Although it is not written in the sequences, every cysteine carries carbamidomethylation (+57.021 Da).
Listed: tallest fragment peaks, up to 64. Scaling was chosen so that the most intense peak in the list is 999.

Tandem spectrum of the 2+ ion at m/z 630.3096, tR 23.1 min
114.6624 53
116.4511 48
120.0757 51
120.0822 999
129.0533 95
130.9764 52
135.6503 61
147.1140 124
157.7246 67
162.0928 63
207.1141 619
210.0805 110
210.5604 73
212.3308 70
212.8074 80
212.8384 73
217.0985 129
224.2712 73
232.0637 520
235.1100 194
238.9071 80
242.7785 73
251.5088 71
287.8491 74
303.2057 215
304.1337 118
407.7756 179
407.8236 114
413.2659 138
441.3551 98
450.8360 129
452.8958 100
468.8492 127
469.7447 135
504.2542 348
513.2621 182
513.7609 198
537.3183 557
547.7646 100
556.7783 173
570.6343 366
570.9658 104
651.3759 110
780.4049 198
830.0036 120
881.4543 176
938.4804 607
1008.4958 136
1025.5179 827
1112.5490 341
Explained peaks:
147.11: y1
303.21: y3
537.32: y5
651.38: y6
780.40: y7
881.45: y8
938.48: y9
469.74: y9(2+)
1025.52: y10
513.26: y10(2+)
1112.55: y11
556.78: y11(2+)
235.11: b2
1008.50: y10-17
504.25: y10-18(2+)
547.76: y11-18(2+)
217.10: b2-18
304.13: b3-18
207.11: a2
120.08: imm. F
513.76: y10(2+) iso1
Candidate sequences:
1) FSSGTENPHGVK - secure, 99%
PTMs: none | Calculated mass: 1258.5942 Da | Cleavages seen: 9 of 11 | Source protein: Prolyl 3-hydroxylase 1 (P3H1, Q32P28) | Location: 651-662 | Measured neutral mass: 1258.605 Da

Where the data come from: Material from Homo sapiens was analysed. Tandem mass spectra were obtained by HCD.